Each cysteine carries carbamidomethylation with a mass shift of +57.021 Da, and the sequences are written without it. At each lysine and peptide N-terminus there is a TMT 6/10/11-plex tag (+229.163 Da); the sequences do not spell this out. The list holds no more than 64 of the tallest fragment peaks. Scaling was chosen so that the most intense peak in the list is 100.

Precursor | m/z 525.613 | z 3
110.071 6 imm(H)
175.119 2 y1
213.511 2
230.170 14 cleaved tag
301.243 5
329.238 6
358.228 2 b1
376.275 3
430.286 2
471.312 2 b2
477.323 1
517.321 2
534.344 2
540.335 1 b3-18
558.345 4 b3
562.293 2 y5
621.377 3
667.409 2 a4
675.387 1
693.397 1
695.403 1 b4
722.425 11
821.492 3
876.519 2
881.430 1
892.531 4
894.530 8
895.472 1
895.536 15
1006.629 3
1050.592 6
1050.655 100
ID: QISHGNFSTQAR
Confidence in the match: high, 90%
Next best: nothing close
Elemental formula: C64[13C]4H108N21[15N]O21
Monoisotopic mass: 1573.8164 Da
Matched intensity: 17%
Protein match: Tuftelin (TUFT1, Q9NNX1)
Protein positions: 351-362
Measured neutral mass: 1573.817 Da
Order not fixed by the main ion series: G5-F7, S8-A11

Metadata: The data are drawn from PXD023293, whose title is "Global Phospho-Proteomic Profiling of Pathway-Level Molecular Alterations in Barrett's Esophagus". The biological source of the sample is Homo sapiens. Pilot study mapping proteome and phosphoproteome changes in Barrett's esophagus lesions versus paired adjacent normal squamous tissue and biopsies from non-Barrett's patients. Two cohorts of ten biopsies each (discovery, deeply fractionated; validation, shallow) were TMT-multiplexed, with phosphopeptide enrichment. Experimental condition: material: esophageal biopsy; multiplexed: Barrett's esophagus, paired adjacent normal and non-Barrett's control biopsies. The enzyme used for digestion was trypsin. Mass spectrometer: Q Exactive HF-X. The peak lists were processed by MaxQuant, which moves fragments of known charge to their 1+ m/z.